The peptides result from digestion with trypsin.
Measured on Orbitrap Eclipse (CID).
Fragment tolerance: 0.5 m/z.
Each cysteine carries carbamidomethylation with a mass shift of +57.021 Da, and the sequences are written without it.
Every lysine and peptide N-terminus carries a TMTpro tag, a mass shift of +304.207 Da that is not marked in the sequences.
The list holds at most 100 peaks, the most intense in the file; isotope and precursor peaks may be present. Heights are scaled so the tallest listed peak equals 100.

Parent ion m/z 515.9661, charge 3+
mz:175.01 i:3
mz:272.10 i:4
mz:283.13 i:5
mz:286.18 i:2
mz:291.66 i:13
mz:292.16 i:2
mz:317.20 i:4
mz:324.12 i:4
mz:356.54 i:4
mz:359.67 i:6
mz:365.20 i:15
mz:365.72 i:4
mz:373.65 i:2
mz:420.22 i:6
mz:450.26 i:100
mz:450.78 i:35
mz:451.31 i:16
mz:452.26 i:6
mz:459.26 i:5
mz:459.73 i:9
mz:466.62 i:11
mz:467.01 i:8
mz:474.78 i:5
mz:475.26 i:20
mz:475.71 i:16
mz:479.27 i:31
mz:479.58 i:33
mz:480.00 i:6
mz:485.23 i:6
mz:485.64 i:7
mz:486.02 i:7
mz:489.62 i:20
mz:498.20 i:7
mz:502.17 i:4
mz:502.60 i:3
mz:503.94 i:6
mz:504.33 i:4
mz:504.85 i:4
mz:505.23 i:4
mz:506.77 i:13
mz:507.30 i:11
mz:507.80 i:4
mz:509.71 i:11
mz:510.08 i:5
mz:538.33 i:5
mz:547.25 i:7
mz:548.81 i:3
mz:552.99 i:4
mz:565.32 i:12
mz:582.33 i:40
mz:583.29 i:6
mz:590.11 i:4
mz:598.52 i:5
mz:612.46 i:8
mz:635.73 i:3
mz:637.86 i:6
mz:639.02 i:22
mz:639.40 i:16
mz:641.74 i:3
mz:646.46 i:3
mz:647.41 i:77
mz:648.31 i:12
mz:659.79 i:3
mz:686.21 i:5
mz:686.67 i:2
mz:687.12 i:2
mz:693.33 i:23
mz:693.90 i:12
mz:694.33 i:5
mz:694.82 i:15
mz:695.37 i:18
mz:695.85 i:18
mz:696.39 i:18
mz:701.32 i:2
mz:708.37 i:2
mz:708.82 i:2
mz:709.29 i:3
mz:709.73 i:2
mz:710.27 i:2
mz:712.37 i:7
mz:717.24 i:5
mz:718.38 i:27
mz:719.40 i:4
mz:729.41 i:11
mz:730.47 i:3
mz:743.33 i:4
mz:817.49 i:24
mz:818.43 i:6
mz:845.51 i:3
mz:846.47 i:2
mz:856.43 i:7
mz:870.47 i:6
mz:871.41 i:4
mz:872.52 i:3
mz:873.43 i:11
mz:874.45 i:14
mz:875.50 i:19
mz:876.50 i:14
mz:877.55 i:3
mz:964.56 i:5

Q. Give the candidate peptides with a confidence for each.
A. NLDAVFPGRPR (99%)

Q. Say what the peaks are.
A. [(272.10, "y(2) +PR"), (485.23, "y(4) +GR"), (582.33, "y(5) +P"), (291.66, "y(5)^2"), (729.41, "y(6) +F"), (365.20, "y(6)^2"), (450.26, "y(8)^2 +AV"), (647.41, "b(3) +NLD"), (718.38, "b(4) +A"), (817.49, "b(5) +V"), (964.56, "b(6) +F"), (565.32, "y(5)-NH3"), (504.33, "a(2)"), (583.29, "y(5) iso1"), (648.31, "b(3) iso1"), (719.40, "b(4) iso1"), (730.47, "y(6) iso1"), (818.43, "b(5) iso1")]